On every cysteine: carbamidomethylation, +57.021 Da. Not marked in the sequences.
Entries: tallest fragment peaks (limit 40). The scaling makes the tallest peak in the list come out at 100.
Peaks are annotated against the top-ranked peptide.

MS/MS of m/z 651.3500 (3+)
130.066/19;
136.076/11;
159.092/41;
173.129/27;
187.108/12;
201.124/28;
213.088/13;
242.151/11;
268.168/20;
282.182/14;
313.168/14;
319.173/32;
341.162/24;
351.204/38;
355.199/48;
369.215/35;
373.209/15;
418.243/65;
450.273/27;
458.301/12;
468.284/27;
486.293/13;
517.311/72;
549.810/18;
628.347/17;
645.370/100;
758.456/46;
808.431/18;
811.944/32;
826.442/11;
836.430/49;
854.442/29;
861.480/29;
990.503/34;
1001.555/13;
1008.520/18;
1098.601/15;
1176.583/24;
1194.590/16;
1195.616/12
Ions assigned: y3 319.173; y4 418.243; y5 517.311; y6 645.370; y7 758.456; y9 1001.555; y10 1098.601; y10^2 549.810; y15^2 811.944; y16^2 861.480; b8 854.442; b10 1008.520; b11 1194.590; y6-NH3 628.347; b2-H2O 213.088; b8-H2O 836.430; b10-H2O 990.503; b11-H2O 1176.583; b15-H2O^2 808.431; a8 826.442; int. TV-CO 173.129; int. TV 201.124; int. LQ 242.151; int. PGW 341.162; int. PVPG 351.204; immonium W 159.092
Hits:
1. ETVGDRPVPGWLQVVGSR: 99%
Modifications: none
Error: +0.3 ppm
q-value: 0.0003

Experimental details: Proteolytic enzyme: trypsin. Peptides were fragmented with HCD and the spectra were recorded on Q Exactive.